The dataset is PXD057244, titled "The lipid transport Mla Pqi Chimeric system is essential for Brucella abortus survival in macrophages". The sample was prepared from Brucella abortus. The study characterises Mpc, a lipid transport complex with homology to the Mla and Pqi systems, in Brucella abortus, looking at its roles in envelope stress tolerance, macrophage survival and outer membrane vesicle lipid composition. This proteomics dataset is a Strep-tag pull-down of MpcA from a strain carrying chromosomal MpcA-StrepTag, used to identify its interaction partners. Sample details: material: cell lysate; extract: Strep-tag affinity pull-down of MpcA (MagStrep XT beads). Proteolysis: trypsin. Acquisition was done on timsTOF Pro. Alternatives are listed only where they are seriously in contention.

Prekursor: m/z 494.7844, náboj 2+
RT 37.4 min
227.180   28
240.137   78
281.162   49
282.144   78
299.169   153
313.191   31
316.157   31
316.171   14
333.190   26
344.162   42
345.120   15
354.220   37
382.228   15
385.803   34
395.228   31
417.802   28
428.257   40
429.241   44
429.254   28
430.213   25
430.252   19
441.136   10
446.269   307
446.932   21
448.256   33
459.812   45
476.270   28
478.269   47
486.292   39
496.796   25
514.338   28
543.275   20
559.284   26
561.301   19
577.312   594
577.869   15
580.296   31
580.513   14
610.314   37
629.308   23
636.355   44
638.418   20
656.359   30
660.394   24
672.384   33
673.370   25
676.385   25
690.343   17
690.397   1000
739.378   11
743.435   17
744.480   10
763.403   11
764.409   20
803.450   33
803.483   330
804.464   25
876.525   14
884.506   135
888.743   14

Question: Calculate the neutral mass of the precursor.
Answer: A neutral mass of 987.554 Da follows from (m/z − 1.00728) × 2.

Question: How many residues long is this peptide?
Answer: Number of residues: 9.

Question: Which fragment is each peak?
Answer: y(3) +ASR = 333.190 | y(4) +L = 446.269 | y(5) +M = 577.312 | y(6) +L = 690.397 | y(7) +L = 803.483 | b(3) +NAL = 299.169 | y(3)-NH3 = 316.157 | y(4)-H2O = 428.257 | y(4)-NH3 = 429.241 | y(6)-H2O = 672.384 | y(6)-NH3 = 673.370 | y(8)-NH3++ = 429.254 | b(3)-H2O = 281.162 | b(3)-NH3 = 282.144 | b(4)-NH3 = 395.228 | int. MLA = 316.171

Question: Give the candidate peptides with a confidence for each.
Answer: {"NALLMLASR": 0.99}

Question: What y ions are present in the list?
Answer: y3, y4, y5, y6 and y7.